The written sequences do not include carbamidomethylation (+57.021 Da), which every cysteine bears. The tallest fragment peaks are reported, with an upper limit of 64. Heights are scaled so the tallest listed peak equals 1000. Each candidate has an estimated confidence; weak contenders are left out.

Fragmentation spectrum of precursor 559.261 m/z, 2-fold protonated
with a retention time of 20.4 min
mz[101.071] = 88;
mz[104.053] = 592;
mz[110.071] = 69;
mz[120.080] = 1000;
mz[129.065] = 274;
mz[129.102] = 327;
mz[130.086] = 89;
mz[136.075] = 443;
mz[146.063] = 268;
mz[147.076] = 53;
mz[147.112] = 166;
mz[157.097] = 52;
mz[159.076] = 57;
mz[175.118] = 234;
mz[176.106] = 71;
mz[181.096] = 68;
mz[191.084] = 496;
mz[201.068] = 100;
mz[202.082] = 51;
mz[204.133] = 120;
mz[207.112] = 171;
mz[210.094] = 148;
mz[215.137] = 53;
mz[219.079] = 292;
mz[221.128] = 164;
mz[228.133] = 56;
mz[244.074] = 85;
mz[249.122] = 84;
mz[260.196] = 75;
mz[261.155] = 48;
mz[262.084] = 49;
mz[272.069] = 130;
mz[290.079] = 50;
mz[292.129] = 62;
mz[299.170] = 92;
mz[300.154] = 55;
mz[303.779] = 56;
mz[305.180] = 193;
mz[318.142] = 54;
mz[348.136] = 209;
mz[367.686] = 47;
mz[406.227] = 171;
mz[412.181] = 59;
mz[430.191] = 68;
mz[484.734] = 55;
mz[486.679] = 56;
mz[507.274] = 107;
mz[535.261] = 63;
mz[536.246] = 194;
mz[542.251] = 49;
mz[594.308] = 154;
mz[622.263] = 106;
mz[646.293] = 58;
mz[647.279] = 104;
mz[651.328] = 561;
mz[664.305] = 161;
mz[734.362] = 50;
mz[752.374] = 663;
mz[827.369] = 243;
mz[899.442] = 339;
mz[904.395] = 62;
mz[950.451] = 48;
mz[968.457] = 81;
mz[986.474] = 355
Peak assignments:
y(1) +K: 147.112
y(2) +G: 204.133
y(3) +T: 305.180
y(4) +T: 406.227
y(5) +T: 507.274
y(6) +S: 594.308
y(7) +G: 651.328
y(8) +T: 752.374
y(9) +F: 899.442
y(10) +S: 986.474
b(2) +MS: 219.079
y(1)-H2O: 129.102
y(1)-NH3: 130.086
y(8)-H2O: 734.362
y(8)-H2O 2+: 367.686
y(10)-H2O: 968.457
y(10)-H2O 2+: 484.734
b(2)-H2O: 201.068
b(3)-H2O: 348.136
a(2): 191.084
internal TG: 159.076
internal FT-CO: 221.128
internal FT: 249.122
Imm-M: 104.053
Imm-F: 120.080
First choice: MSFTGSTTTGK, near certain, 99%
Elemental formula: C46H76N12O18S
Calculated mass: 1116.5121 Da
Intensity explained: 61%
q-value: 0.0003
From protein: Succinate-semialdehyde dehydrogenase (LOC116301406, A0A6P8IHX6)
Position in protein: 240-250
Measured neutral mass: 1116.507 Da
Order taken from the database: none

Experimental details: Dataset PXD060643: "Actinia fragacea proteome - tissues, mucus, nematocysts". Organism: Actinia fragacea. The digest was prepared with trypsin. Run on Q Exactive HF, fragmented with HCD.